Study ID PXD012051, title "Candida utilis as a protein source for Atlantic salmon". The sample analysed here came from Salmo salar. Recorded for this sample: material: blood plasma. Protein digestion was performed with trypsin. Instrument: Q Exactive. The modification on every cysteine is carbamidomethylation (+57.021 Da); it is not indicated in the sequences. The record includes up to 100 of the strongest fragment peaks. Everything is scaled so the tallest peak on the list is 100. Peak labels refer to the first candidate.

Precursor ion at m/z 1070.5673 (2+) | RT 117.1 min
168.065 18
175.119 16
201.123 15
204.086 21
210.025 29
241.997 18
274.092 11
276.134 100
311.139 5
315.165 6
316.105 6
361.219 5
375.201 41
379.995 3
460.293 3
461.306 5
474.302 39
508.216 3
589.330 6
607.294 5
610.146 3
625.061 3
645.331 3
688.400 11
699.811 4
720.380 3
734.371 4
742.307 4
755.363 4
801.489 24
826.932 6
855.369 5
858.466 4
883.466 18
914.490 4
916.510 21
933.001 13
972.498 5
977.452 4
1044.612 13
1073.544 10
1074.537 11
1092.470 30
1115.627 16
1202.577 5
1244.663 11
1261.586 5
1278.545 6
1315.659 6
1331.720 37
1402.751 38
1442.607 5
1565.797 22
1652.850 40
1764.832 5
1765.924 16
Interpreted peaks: y1 (175.119) | internal IS (201.123) | b2 (276.134) | internal AKD (315.165) | y3 (361.219) | b3 (375.201) | y4 (474.302) | y5 (589.330) | y6 (688.400) | b6-H2O (720.380) | y7 (801.489) | y15(2+) (826.932) | y16(2+) (883.466) | y8 (916.510) | y17(2+) (933.001) | y9 (1044.612) | y10 (1115.627) | y12 (1331.720) | y13 (1402.751) | y14 (1565.797) | y15 (1652.850) | y16 (1765.924)
Possible peptides: {"FQVISYASQ[Deamidated]AKDIVDIVSR": "99%"}
Mods: deamidation on Q9
Elemental formula: C96H154N24O31
Calculated mass: 2139.1212 Da
Explained intensity: 65%
Backbone bonds with an ion: 15 of 18
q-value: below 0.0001
Protein match: C3/C5 convertase (si:ch1073-280e3.1, A0A1S3NRD5)
Residues: 333-351
Protein's organism: Salmo salar
Residues the ladder does not order: F1-Q2, S8-Q9, V17-S18